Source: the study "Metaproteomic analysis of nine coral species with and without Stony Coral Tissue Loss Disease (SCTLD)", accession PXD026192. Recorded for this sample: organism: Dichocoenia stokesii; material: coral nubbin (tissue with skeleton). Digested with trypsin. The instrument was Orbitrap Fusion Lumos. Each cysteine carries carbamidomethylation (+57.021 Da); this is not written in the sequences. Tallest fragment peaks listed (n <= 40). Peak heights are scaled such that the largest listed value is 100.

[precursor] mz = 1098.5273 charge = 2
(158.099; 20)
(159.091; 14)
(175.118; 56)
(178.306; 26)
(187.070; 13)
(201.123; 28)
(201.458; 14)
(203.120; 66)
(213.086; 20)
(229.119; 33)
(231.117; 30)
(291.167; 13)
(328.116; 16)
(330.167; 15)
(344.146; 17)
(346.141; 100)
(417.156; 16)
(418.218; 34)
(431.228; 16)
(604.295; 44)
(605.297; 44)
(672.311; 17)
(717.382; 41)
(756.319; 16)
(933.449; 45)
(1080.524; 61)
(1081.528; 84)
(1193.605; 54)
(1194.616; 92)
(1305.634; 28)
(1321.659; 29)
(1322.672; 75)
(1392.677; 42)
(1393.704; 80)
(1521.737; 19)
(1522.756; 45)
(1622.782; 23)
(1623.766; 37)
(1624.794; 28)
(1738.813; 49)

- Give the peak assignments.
    175.118 y1 +R
  418.218 y3 +GW
  604.295 y4 +W
  717.382 y5 +I
  933.449 y7 +SE
  1080.524 y8 +F
  1193.605 y9 +L
  1321.659 y10 +Q
  1521.737 y12 +EA
  1622.782 y13 +T
  231.117 b2 +MV
  346.141 b3 +D
  203.120 a2
  201.123 DL-CO internal
  229.119 DL internal
  417.156 DTEA internal
  159.091 W immonium

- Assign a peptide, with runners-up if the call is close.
  MVDLDTEAQLFSEIWGWR (confidence 99%)

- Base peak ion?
  Identity of m/z 346.141: b3 - the first 3 residues (MVD), charge 1+.